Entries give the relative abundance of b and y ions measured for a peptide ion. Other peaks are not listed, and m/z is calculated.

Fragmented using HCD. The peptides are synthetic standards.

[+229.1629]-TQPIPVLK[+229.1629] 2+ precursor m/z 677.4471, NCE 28
331.218 36 b1
343.244 5 y4^2
376.276 30 y1
459.276 92 b2
489.360 21 y2
512.342 2 y7^2
556.329 7 b3
588.428 2 y3
669.413 71 b4
685.481 100 y4
798.565 5 y5
865.534 9 b6
895.618 51 y6
978.619 8 b7
1023.676 5 y7

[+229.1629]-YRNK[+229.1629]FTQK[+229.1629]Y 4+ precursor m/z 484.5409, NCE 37
182.081 16 y1
275.171 14 b2^2
332.192 5 b3^2
340.883 14 b4^3
389.906 11 b5^3
393.234 5 b1
423.589 5 b6^3
466.275 11 b7^3
514.977 8 y8^3
539.339 100 y2
549.335 5 b2
585.361 11 b8^3
636.889 8 y6^2
667.398 35 y3
693.911 5 y7^2
698.909 14 b7^2
768.445 27 y4
915.514 8 y5

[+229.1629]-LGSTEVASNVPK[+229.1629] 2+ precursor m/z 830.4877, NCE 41
343.254 24 b1
376.276 20 y1
400.276 14 b2
473.328 100 y2
487.308 14 b3
572.397 5 y3
588.355 12 b4
686.440 2 y4
717.398 48 b5
773.472 4 y5
816.466 20 b6
844.509 3 y6
887.504 14 b7
943.577 1 y7
974.536 9 b8
1088.578 15 b9
1187.647 3 b10

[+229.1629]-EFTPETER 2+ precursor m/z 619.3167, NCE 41
175.119 100 y1
304.162 11 y2
359.213 59 b1
405.209 37 y3
506.281 48 b2
534.252 2 y4
607.329 85 b3
631.305 29 y5
704.382 1 b4
732.352 8 y6
833.424 25 b5
879.421 24 y7
934.472 5 b6
1063.515 8 b7

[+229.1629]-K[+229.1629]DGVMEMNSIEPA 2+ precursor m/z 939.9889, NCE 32
187.108 54 y2
316.150 3 y3
559.818 29 b6^2
587.428 11 b1
625.338 23 b7^2
682.359 60 b8^2
702.455 18 b2
725.875 100 b9^2
782.417 25 b10^2
846.939 66 b11^2
858.545 6 b4
895.465 5 b12^2
989.585 5 b5
1118.628 10 b6
1249.668 5 b7
1363.711 6 b8
1450.743 7 b9
1563.828 3 b10
1692.870 5 b11

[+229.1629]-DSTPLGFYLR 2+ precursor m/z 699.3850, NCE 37
175.119 89 y1
288.203 9 y2
345.197 61 b1
432.229 37 b2
451.266 10 y3
533.277 79 b3
598.335 6 y4
630.330 2 b4
655.356 17 y5
743.414 27 b5
768.440 7 y6
800.435 100 b6
865.493 66 y7
947.504 73 b7
966.541 14 y8
1053.573 84 y9
1110.567 31 b8
1223.651 16 b9

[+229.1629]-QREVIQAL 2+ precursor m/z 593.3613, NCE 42
132.102 42 y1
203.139 22 y2
331.198 2 y3
358.229 22 b1
371.724 46 b4^2
428.266 35 b5^2
492.295 100 b6^2
527.814 12 b7^2
643.372 14 b3
742.441 24 b4
855.525 26 b5
983.584 11 b6

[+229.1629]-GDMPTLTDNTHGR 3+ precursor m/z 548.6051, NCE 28
175.119 3 y1
185.103 3 y3^2
232.140 18 y2
235.627 3 y4^2
292.649 15 y5^2
350.162 13 y6^2
369.199 21 y3
400.686 42 y7^2
402.219 31 b2
457.228 21 y8^2
470.247 19 y4
533.259 100 b3
556.278 6 y10^2
584.290 35 y5
621.798 3 y11^2
630.312 2 b4
699.317 58 y6
706.838 3 b11^2
731.360 84 b5
735.348 2 b12^2
800.365 97 y7
844.444 23 b6
913.449 24 y8
945.491 3 b7
1014.496 10 y9
1060.518 6 b8
1111.549 2 y10
1275.609 2 b10

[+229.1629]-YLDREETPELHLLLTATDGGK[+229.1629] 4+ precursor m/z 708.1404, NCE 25
376.276 20 y1
490.319 60 y3
538.277 40 b11^3
575.972 60 b12^3
605.346 60 y4
613.667 100 b13^3
651.361 100 b14^3
685.044 60 b15^3
706.393 100 y5
742.405 40 b17^3
777.430 40 y6
780.748 80 b18^3
799.755 20 b19^3
878.478 60 y7

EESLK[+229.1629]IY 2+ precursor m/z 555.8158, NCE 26
182.081 27 y1
259.092 42 b2
295.165 61 y2
346.124 13 b3
408.737 34 b5^2
465.279 18 b6^2
652.423 85 y3
765.507 36 y4
816.466 61 b5
852.539 100 y5

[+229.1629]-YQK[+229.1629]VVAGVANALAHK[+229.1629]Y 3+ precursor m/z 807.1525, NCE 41
182.081 5 y1
338.703 18 y3^2
374.221 7 y4^2
393.234 20 b1
439.779 35 b3^2
489.313 66 b4^2
521.292 16 b2
523.303 4 y7^2
538.847 60 b5^2
539.339 97 y2
574.366 54 b6^2
602.876 100 b7^2
652.411 52 b8^2
676.398 59 y3
687.929 45 b9^2
744.951 71 b10^2
747.435 46 y4
780.469 40 b11^2
837.011 8 b12^2
860.519 16 y5
872.530 5 b13^2
878.550 15 b3
931.556 10 y6
977.618 15 b4
1045.599 7 y7
1076.687 11 b5
1116.636 8 y8
1119.688 3 b15^2
1147.724 9 b6
1204.745 8 b7
1303.814 4 b8
1374.851 3 b9

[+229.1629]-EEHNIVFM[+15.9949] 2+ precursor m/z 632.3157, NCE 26
166.053 25 y1
313.122 84 y2
359.213 1 b1
370.182 51 b4^2
412.190 18 y3
426.724 100 b5^2
476.258 94 b6^2
488.255 2 b2
525.274 2 y4
549.793 34 b7^2
625.314 9 b3
639.317 1 y5
739.357 20 b4
852.441 57 b5
951.510 100 b6
1098.578 10 b7

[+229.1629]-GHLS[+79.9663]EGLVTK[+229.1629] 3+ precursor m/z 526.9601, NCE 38
212.629 4 b2^2
269.171 2 b3^2
287.192 3 b1
352.670 4 b4^2
376.276 34 y1
417.191 4 b5^2
424.251 34 b2
445.702 27 b6^2
477.323 100 y2
537.335 11 b3
576.392 50 y3
689.476 5 y4
746.497 6 y5
890.397 1 b6